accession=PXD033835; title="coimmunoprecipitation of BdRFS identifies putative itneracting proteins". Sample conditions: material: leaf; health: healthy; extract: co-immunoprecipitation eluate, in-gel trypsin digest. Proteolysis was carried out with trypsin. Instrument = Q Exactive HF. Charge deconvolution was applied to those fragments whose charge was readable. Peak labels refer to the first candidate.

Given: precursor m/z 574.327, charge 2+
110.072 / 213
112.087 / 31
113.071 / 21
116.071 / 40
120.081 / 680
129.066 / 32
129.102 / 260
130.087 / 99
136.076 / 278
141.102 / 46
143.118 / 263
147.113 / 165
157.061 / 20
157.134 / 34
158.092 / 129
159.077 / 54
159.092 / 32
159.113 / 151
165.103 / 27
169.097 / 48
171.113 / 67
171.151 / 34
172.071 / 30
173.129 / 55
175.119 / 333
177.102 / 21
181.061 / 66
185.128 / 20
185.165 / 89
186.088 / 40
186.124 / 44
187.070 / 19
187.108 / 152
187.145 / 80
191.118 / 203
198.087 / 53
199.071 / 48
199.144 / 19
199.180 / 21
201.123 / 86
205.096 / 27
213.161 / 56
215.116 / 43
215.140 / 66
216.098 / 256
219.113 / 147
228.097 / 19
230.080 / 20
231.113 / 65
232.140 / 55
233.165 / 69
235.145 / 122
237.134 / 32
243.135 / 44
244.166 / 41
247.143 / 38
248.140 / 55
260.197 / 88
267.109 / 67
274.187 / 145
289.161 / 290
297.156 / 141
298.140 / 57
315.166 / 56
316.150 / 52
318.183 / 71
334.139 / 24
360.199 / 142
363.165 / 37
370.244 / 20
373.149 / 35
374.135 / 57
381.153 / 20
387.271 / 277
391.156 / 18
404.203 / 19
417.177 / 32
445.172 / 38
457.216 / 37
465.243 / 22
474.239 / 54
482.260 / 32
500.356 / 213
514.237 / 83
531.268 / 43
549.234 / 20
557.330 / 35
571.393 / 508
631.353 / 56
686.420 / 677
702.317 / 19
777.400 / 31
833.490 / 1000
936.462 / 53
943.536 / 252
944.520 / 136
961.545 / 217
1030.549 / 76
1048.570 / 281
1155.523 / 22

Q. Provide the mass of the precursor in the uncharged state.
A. Neutral mass = 2 × (m/z − 1.00728) = 1146.639 Da.

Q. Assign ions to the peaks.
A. 112.087 is Imm-R-NH3, 120.081 is Imm-F, 157.134 is int. AL-CO, 158.092 is y1-NH3, 159.077 is int. DA-CO, 159.113 is a2, 169.097 is b2-H2O, 175.119 is y1, 185.128 is int. AL, 185.165 is int. IV-CO, 187.070 is int. DA, 187.108 is b2, 198.087 is int. SQ-H2O, 213.161 is int. IV, 216.098 is int. SQ, 274.187 is y2, 297.156 is b3-H2O, 298.140 is b3-NH3, 315.166 is b3, 334.139 is int. FDA, 363.165 is int. SQF, 370.244 is y3-NH3, 387.271 is y3, 500.356 is y4, 571.393 is y5, 686.420 is y6, 833.490 is y7, 943.536 is y8-H2O, 944.520 is y8-NH3, 961.545 is y8, 1048.570 is y9

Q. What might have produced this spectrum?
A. VSQFDALIVR, 99%

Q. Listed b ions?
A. b2 and b3.

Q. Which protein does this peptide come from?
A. D-3-phosphoglycerate dehydrogenase (LOC100841053, I1I7I4), residues 120 to 129.

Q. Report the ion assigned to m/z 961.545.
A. You are looking at y8 at m/z 961.545, which corresponds to the last 8 residues (QFDALIVR), charge 1+.

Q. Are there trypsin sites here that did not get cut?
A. Missed sites: 0.